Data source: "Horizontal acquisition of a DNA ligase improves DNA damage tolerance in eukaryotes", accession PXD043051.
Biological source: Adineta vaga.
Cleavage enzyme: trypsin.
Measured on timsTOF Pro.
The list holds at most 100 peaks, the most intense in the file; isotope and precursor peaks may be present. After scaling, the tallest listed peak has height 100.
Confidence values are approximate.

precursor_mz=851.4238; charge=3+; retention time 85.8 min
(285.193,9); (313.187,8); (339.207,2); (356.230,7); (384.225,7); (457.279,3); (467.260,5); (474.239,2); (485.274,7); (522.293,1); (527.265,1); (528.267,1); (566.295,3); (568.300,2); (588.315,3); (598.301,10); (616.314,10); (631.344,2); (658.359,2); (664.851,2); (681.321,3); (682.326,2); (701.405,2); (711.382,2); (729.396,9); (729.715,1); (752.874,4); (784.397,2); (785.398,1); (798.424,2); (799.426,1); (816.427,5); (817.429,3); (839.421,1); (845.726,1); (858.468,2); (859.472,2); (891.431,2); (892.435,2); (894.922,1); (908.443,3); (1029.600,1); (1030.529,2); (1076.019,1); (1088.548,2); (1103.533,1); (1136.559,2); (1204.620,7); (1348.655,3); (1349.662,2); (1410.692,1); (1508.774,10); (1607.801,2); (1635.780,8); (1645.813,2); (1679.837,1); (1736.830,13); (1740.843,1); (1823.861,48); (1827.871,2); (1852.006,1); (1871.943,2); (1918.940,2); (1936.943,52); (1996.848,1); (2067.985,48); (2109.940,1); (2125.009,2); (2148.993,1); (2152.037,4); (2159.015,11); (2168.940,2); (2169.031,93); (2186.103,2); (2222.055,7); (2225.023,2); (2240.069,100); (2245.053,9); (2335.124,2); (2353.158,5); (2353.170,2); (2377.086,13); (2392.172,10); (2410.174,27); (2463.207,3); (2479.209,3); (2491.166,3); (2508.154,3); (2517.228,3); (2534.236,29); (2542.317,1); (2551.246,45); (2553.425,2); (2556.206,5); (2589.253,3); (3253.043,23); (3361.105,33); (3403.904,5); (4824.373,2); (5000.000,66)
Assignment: AAGLATMISTMRPDIDNLDEYVR (prob. 99%)
Formula: C108H178N30O37S2
Monoisotopic mass: 2551.2411 Da
Error: +3.3 ppm
Cleavages seen: 15 of 22
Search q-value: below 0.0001
Residues the ladder does not order: P13-D14, I15-D16, N17-L18, E20-R23
Fragment matches:
  285.193 a4
  313.187 b4
  356.230 a5
  384.225 b5
  457.279 a6
  467.260 b6-H2O
  485.274 b6
  566.295 y4
  588.315 a7
  598.301 b7-H2O
  616.314 b7
  681.321 y5
  682.326 y5 isotope
  701.405 a8
  711.382 b8-H2O
  729.396 b8
  752.874 y12++
  798.424 b9-H2O
  799.426 b9-H2O isotope
  816.427 b9
  817.429 b9 isotope
  908.443 y7
  1076.019 y18-H2O++
  1136.559 y9
  1204.620 b12
  1635.780 y13
  1736.830 y14
  1740.843 b17-H2O
  1823.861 y15
  1871.943 b18
  1918.940 y16-H2O
  1936.943 y16
  2067.985 y17
  2169.031 y18
  2222.055 y19-H2O
  2240.069 y19
  2353.158 y20
  2392.172 y21-H2O
  2410.174 y21
  2463.207 y22-H2O